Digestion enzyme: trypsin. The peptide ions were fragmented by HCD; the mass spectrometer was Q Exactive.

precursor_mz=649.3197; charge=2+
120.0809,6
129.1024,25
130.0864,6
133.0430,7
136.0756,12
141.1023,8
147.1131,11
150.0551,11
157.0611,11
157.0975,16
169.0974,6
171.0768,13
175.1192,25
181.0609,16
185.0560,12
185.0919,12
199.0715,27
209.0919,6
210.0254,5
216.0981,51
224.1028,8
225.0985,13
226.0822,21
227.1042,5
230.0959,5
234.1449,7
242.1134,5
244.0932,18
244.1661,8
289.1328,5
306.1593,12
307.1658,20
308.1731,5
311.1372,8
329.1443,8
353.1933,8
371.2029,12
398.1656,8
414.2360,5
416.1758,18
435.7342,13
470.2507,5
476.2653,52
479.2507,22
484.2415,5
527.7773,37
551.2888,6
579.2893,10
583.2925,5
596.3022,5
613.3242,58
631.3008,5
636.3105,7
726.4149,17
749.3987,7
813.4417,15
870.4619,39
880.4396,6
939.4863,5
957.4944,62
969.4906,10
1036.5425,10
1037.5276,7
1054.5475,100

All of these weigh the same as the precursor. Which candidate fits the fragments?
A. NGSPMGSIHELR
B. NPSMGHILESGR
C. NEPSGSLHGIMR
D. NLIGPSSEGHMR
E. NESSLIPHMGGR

NEPSGSLHGIMR, listed as C. Matched b and y ion counts: 1 for A, 1 for B, 13 for C, 2 for D and 4 for E.

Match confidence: high, 99%
Matched peaks: y1 175.1192, y2 306.1593, y4 476.2653, y5 613.3242, y6 726.4149, y7 813.4417, y8 870.4619, y8²⁺ 435.7342, y9 957.4944, y9²⁺ 479.2507, y10 1054.5475, y10²⁺ 527.7773, b2 244.0932, y2-NH3 289.1328, y5-NH3 596.3022, y9-H2O 939.4863, y9-H2O²⁺ 470.2507, y10-H2O 1036.5425, y10-NH3 1037.5276, y11-H2O²⁺ 583.2925, b2-H2O 226.0822, a2 216.0981, int PS-CO 157.0975, int PS 185.0919, int EP-H2O 209.0919, int PSG-H2O 224.1028, int EP 227.1042, int PSG 242.1134, int LHG 308.1731, int PSGS 329.1443, int PSGSLH 579.2893